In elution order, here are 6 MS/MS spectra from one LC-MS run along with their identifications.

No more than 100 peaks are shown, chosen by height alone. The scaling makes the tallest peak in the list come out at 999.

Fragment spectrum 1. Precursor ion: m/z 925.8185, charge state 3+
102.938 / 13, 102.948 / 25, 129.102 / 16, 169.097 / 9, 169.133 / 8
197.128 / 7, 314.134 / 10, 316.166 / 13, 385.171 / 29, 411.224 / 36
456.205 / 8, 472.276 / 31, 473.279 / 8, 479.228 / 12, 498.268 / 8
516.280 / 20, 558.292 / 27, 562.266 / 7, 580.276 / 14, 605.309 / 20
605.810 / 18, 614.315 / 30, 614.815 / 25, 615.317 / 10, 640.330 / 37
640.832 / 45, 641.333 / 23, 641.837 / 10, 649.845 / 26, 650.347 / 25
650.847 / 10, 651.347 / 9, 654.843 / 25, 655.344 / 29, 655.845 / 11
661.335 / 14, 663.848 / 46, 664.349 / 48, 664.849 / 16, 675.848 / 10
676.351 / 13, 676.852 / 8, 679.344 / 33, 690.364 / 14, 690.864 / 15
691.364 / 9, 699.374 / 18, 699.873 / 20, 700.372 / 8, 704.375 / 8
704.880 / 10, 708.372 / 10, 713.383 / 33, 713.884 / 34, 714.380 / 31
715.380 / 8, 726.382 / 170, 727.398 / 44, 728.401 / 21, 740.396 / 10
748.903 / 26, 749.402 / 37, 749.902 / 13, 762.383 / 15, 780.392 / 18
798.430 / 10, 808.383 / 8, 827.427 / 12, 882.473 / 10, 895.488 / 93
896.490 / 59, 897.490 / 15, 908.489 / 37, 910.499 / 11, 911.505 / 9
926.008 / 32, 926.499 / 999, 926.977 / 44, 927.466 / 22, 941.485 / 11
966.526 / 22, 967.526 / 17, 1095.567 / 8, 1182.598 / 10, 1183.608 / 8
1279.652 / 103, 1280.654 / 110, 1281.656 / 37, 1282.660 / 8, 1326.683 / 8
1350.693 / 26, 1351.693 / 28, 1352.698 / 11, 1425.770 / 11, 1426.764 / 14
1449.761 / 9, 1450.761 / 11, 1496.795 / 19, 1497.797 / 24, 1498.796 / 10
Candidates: {"KAADEKAPVSETVVAPSEAPAPSAPVEK": "very strong, 99%"}
Matched intensity: 45% | Taxon: Akkermansia muciniphila
Fragment assignments: y4 472.276, y7 +PSA 727.398, y8 +A 798.430, y9 +P 895.488, y10 +A 966.526, y11 +E 1095.567, y12 +S 1182.598, y13 +P 1279.652, y13^2+ 640.330, y14 +A 1350.693, y14^2+ 675.848, y15 +V 1449.761, b9 910.499, b12^2+ +SET 614.315, b13 +V 1326.683, b13^2+ 663.848, b14 +V 1425.770, b14^2+ 713.383, b15 +A 1496.795, b15^2+ 748.903, y1-H2O 129.102, b12-H2O^2+ 605.309, b13-H2O^2+ 654.843, b14-H2O^2+ 704.375, internal-PSE 314.134, internal-APSE 385.171, y4 isotope 473.279, b12-H2O^2+ isotope 605.810, b12^2+ isotope 614.815, b12^2+ 2nd isotope 615.317, y13^2+ isotope 640.832, y13^2+ 2nd isotope 641.333, y13^2+ 3rd isotope 641.837, b13-H2O^2+ isotope 655.344, b13-H2O^2+ 2nd isotope 655.845, b13^2+ isotope 664.349, b13^2+ 2nd isotope 664.849, y14^2+ isotope 676.351, y14^2+ 2nd isotope 676.852, b14-H2O^2+ isotope 704.880, b14^2+ isotope 713.884, b14^2+ 2nd isotope 714.380, y7 isotope 728.401, b15^2+ isotope 749.402, b15^2+ 2nd isotope 749.902, y9 isotope 896.490, y9 2nd isotope 897.490, b9 isotope 911.505, y10 isotope 967.526, y12 isotope 1183.608, y13 isotope 1280.654, y13 2nd isotope 1281.656, y13 3rd isotope 1282.660, y14 isotope 1351.693, y14 2nd isotope 1352.698, b14 isotope 1426.764, y15 isotope 1450.761, b15 isotope 1497.797, b15 2nd isotope 1498.796

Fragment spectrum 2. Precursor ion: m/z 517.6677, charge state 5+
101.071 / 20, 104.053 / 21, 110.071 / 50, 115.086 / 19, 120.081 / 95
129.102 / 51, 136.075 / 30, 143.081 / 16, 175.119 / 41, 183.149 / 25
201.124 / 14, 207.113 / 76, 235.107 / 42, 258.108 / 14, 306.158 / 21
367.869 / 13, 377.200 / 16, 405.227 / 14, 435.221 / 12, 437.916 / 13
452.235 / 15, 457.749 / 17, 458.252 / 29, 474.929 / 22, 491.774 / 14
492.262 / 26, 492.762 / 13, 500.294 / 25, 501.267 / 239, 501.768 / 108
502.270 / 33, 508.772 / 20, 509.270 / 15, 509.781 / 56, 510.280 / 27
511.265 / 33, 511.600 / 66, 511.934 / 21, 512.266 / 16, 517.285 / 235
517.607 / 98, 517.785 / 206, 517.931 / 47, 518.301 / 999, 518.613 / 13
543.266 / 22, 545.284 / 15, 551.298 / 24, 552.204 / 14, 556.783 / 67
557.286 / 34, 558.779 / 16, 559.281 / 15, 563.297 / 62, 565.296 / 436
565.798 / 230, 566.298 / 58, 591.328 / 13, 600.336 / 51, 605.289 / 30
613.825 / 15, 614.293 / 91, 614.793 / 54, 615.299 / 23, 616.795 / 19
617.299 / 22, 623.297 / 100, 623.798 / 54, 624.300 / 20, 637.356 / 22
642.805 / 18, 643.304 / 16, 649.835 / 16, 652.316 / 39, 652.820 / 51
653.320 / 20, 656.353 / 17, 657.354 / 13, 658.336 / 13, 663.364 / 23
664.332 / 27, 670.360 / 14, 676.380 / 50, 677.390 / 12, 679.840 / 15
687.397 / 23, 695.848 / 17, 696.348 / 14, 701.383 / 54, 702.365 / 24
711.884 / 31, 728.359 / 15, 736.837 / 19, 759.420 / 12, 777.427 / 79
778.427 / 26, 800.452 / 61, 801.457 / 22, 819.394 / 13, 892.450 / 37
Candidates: {"VVRNNRFDQPIEDSHTLGTVMR": "very strong, 98%"}
Matched intensity: 42% | Taxon: Akkermansia muciniphila
Fragment assignments: y1 +R 175.119, y2 +M 306.158, y3 +V 405.227, y5 +GT 563.297, y6 +L 676.380, y7 +T 777.427, y8^2+ +H 457.749, y10^2+ +DS 558.779, y11^2+ +E 623.297, y12^2+ +I 679.840, y13^2+ +P 728.359, b8^2+ 501.267, b9^2+ +Q 565.296, b9^3+ 377.200, b10^2+ +P 613.825, b11^2+ +I 670.360, y5-H2O 545.284, y7-H2O 759.420, y11-H2O^2+ 614.293, b8-H2O^2+ 492.262, b9-NH3^2+ 556.783, internal-TV 201.124, imm Q 101.071, imm M 104.053, imm H 110.071, imm F 120.081, b8-H2O^2+ isotope 492.762, b8^2+ isotope 501.768, b8^2+ 2nd isotope 502.270, b9-NH3^2+ isotope 557.286, y10^2+ isotope 559.281, b9^2+ isotope 565.798, b9^2+ 2nd isotope 566.298, y11-H2O^2+ isotope 614.793, y11-H2O^2+ 2nd isotope 615.299, y11^2+ isotope 623.798, y11^2+ 2nd isotope 624.300, y6 isotope 677.390, y7 isotope 778.427

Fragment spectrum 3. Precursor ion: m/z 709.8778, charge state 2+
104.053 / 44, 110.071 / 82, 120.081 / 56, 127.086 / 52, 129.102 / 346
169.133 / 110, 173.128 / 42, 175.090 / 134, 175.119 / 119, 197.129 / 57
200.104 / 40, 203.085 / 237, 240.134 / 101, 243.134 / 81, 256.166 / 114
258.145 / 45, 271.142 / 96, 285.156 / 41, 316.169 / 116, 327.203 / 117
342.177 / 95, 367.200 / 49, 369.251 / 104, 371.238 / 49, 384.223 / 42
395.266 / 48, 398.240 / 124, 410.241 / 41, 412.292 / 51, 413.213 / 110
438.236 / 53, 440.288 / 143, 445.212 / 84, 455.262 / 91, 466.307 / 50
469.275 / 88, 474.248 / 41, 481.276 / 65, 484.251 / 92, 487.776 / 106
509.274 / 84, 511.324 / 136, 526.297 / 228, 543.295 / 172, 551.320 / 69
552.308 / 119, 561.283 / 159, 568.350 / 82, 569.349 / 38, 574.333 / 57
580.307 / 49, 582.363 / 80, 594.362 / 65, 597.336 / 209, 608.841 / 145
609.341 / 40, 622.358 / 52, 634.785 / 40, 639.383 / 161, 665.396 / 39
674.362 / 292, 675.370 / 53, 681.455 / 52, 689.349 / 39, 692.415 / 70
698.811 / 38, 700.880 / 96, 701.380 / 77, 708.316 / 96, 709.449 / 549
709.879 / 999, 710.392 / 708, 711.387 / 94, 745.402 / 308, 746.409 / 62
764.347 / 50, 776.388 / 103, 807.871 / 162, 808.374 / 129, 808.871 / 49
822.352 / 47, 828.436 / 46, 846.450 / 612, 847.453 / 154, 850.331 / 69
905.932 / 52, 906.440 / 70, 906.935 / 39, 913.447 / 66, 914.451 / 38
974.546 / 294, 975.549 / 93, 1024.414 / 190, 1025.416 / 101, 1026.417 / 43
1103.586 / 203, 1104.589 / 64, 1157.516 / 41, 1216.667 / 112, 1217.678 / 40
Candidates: {"AMLEKTALSCPVR": "very strong, 99%"}
Matched intensity: 38% | Taxon: Akkermansia muciniphila
Fragment assignments: y1 +R 175.119, y3 +PV 371.238, y4 +C 474.248, y5 +S 561.283, y8 +TAL 846.450, y9 +K 974.546, y9^2+ 487.776, y10 +E 1103.586, y11 +L 1216.667, y11^2+ 608.841, b2 +AM 203.085, b3 +L 316.169, b4 +E 445.212, b6 +KT 674.362, y8-H2O 828.436, y10-H2O^2+ 543.295, a2 175.090, precursor-H2O^2+ 700.880, precursor^2+ 709.879, imm M 104.053, y11^2+ isotope 609.341, b6 isotope 675.370, precursor-H2O^2+ isotope 701.380, y8 isotope 847.453, y9 isotope 975.549, y10 isotope 1104.589, y11 isotope 1217.678
Probable second peptide in the scan: MERSGFNSDPVSLEQDEHSDNVSVR (4+), giving y5 574.333, b6 708.316, y7 776.388, b7 822.352, y8 913.447, b9 1024.414, y10 1157.516

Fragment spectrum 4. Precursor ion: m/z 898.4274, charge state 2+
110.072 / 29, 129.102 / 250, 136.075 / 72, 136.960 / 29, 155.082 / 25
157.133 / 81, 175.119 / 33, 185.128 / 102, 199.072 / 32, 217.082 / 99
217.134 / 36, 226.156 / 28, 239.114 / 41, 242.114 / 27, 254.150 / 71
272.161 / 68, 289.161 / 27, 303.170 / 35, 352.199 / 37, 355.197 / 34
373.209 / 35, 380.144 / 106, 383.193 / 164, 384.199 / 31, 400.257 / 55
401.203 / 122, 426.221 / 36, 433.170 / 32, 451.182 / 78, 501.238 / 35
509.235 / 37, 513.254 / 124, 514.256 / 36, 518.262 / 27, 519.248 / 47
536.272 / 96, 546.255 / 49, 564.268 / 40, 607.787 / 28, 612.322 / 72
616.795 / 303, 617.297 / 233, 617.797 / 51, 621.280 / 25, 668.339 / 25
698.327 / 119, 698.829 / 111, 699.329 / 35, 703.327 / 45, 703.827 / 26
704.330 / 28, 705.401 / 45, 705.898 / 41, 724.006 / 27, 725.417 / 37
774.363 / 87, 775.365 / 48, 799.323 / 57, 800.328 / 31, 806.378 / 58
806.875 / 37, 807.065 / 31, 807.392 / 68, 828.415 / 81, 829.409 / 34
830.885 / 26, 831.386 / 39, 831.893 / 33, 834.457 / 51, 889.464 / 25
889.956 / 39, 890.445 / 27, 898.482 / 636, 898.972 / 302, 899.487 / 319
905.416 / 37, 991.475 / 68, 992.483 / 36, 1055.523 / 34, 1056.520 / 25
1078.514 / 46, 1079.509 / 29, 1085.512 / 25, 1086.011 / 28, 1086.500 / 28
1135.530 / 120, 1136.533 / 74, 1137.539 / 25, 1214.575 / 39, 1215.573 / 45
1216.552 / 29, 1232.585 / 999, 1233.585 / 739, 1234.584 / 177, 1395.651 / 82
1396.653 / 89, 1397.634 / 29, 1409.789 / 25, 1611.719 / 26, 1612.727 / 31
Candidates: {"ALSEYPGSYCIVSHNR": "very strong, 99%"}
Matched intensity: 61% | Taxon: Akkermansia muciniphila
Fragment assignments: y1 +R 175.119, y2 +N 289.161, y3 +H 426.221, y4 +S 513.254, y5 +V 612.322, y7 +CI 828.415, y8 +Y 991.475, y9 +S 1078.514, y10 +G 1135.530, y11 +P 1232.585, y11^2+ 616.795, y12 +Y 1395.651, y12^2+ 698.327, y14 +SE 1611.719, b2 +AL 185.128, b3 +S 272.161, b4 +E 401.203, b5 +Y 564.268, y11-H2O 1214.575, y11-H2O^2+ 607.787, b3-H2O 254.150, b4-H2O 383.193, b5-H2O 546.255, a2 157.133, a4 373.209, a5 536.272, internal-PG 155.082, internal-SE-H2O 199.072, internal-SE 217.082, internal-PGS 242.114, internal-SEY 380.144, imm H 110.072, imm Y 136.075, b4-H2O isotope 384.199, y4 isotope 514.256, y11^2+ isotope 617.297, y11^2+ 2nd isotope 617.797, y12^2+ isotope 698.829, y12^2+ 2nd isotope 699.329, y8 isotope 992.483, y9 isotope 1079.509, y10 isotope 1136.533, y10 2nd isotope 1137.539, y11-H2O isotope 1215.573, y11 isotope 1233.585, y11 2nd isotope 1234.584, y12 isotope 1396.653, y14 isotope 1612.727

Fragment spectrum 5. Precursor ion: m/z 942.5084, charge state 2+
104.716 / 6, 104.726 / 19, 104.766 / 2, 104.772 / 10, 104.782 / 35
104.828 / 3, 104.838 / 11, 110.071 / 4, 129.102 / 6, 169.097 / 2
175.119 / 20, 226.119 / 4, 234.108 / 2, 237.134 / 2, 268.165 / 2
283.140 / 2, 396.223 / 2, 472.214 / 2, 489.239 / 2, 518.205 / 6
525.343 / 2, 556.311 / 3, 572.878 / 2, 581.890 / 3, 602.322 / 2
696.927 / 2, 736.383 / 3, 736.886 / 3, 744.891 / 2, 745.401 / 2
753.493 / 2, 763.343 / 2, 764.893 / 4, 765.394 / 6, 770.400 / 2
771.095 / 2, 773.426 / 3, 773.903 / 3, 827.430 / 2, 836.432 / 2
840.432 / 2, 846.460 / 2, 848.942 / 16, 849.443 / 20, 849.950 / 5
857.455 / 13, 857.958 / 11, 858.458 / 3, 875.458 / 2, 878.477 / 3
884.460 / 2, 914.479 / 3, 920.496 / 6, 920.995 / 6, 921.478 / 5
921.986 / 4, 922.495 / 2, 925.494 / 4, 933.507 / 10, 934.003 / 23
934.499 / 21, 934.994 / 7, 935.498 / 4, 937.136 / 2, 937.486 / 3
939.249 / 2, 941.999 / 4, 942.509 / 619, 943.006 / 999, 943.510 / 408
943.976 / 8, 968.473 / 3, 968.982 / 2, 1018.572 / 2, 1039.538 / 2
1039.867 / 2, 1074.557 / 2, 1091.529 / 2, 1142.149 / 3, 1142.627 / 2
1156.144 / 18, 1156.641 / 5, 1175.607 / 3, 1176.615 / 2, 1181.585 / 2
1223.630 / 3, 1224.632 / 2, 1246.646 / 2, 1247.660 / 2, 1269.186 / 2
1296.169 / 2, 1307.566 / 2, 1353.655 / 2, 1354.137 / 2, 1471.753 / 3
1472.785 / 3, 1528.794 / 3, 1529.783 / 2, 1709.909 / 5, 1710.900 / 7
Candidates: {"GLPAGPGAATGRIYLNAER": "strong, 90%"}
Matched intensity: 90% | Taxon: Akkermansia muciniphila
Fragment assignments: y1 +R 175.119, y4 +NAE 489.239, y5 +L 602.322, y6 +Y 765.394, y7 +I 878.477, y14^2+ 744.891, y17^2+ +PAG 857.455, b3 +GLP 268.165, b5 +AG 396.223, b18 1709.909, y4-NH3 472.214, y9-NH3 1074.557, y10-NH3 1175.607, y11-NH3 1246.646, y14-NH3 1471.753, y14-NH3^2+ 736.383, y15-NH3 1528.794, y15-NH3^2+ 764.893, y17-NH3^2+ 848.942, b18-H2O^2+ 846.460, precursor-H2O^2+ 933.507, precursor-NH3^2+ 934.003, precursor^2+ 942.509, internal-PAG 226.119, internal-AGPG 283.140, y14-NH3^2+ isotope 736.886, y17-NH3^2+ isotope 849.443, y17-NH3^2+ 2nd isotope 849.950, y17^2+ isotope 857.958, y17^2+ 2nd isotope 858.458, precursor-NH3^2+ isotope 934.499, precursor-NH3^2+ 2nd isotope 934.994, precursor-NH3^2+ 3rd isotope 935.498, precursor^2+ isotope 943.006, precursor^2+ 2nd isotope 943.510, y10-NH3 isotope 1176.615, y11-NH3 isotope 1247.660, b18 isotope 1710.900

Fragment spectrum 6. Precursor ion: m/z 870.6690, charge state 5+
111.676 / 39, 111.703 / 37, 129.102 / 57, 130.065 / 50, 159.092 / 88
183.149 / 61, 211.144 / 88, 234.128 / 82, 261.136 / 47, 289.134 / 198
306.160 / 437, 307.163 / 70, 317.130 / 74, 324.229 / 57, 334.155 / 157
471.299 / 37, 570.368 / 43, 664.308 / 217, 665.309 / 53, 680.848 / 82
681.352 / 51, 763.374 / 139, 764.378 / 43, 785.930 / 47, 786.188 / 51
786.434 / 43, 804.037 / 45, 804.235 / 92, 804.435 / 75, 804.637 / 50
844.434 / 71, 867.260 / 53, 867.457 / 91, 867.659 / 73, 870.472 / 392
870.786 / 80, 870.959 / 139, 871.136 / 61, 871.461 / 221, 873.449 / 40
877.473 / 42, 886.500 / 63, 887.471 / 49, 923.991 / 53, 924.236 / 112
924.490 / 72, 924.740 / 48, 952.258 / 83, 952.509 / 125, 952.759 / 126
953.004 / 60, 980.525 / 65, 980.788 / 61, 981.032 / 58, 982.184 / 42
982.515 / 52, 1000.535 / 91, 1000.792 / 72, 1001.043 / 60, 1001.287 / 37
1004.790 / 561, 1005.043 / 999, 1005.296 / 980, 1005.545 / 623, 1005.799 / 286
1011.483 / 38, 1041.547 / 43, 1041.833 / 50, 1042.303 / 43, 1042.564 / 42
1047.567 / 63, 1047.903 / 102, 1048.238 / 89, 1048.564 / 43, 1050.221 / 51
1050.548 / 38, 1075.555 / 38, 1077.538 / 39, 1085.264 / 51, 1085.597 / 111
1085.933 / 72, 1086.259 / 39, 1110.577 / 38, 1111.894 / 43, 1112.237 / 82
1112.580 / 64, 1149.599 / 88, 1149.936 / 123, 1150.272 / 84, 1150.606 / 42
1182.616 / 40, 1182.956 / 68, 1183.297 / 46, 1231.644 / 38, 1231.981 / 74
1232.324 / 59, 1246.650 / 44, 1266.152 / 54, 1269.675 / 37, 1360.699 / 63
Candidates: {"WFPLLFVLADGKEKTITGIAKEIGHSHPSVSNIVGEMTAR": "strong, 90%"}
Matched intensity: 28% | Taxon: Akkermansia muciniphila
Fragment assignments: y6 664.308, y7 +V 763.374, y10 +SNI 1077.538, y13 +PSV 1360.699, y13^2+ 680.848, y21^2+ 1110.577, y32^3+ 1111.894, y33^3+ +L 1149.599, y34^3+ +V 1182.616, y35^3+ +F 1231.644, y38^5+ +PLL 804.037, b2 +WF 334.155, b6 804.435, b18-NH3^2+ 1000.535, a2 306.160, precursor-NH3^5+ 867.260, internal-PLL 324.229, internal-FPLL 471.299, imm W 159.092, a2 isotope 307.163, y6 isotope 665.309, y13^2+ isotope 681.352, y7 isotope 764.378, y38^5+ isotope 804.235, precursor-NH3^5+ isotope 867.457, precursor-NH3^5+ 2nd isotope 867.659, b18-NH3^2+ isotope 1001.043, y32^3+ isotope 1112.237, y32^3+ 2nd isotope 1112.580, y33^3+ isotope 1149.936, y33^3+ 2nd isotope 1150.272, y33^3+ 3rd isotope 1150.606, y34^3+ isotope 1182.956, y34^3+ 2nd isotope 1183.297, y35^3+ isotope 1231.981, y35^3+ 2nd isotope 1232.324

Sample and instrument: This sample is of Akkermansia muciniphila ATCC BAA-835 origin. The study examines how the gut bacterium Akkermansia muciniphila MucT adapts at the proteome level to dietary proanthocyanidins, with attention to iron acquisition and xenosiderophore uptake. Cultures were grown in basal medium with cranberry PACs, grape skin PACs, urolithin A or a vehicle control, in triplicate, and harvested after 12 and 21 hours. The sample: strain: MucT (ATCC BAA-835); material: cells; medium: basal medium; treatment: vehicle control; time: 21 h. The proteins underwent trypsin digestion. MS instrument: Orbitrap Exploris 480 | fragmentation: HCD.